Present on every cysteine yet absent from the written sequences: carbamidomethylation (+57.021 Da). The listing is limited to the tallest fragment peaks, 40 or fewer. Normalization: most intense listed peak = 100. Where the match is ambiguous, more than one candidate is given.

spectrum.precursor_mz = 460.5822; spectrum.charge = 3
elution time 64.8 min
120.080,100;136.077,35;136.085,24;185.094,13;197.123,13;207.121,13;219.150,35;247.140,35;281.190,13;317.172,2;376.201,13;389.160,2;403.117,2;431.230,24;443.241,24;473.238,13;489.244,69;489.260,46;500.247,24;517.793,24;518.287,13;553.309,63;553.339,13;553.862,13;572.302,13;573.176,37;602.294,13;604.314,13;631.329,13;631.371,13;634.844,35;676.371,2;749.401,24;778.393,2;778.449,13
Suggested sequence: (+26)-ASFVSLFLGDAAR [35%]
Neutral mass: 1378.725 Da
Marked peaks: 120.080: imm(F), 185.094: b2, 431.230: b4, 489.244: y5, 500.247: b5-H2O, 631.329: b6, 749.401: y7, 778.393: b7

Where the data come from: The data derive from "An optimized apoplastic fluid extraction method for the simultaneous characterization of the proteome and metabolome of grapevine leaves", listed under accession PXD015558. The origin of the sample is Vitis vinifera. Experimental condition: material: leaf apoplastic fluid; extract: apoplastic proteins, methanol/ammonium acetate precipitated, in-gel trypsin digest. Digestion enzyme: trypsin. Mass spectrometer used: TripleTOF 6600.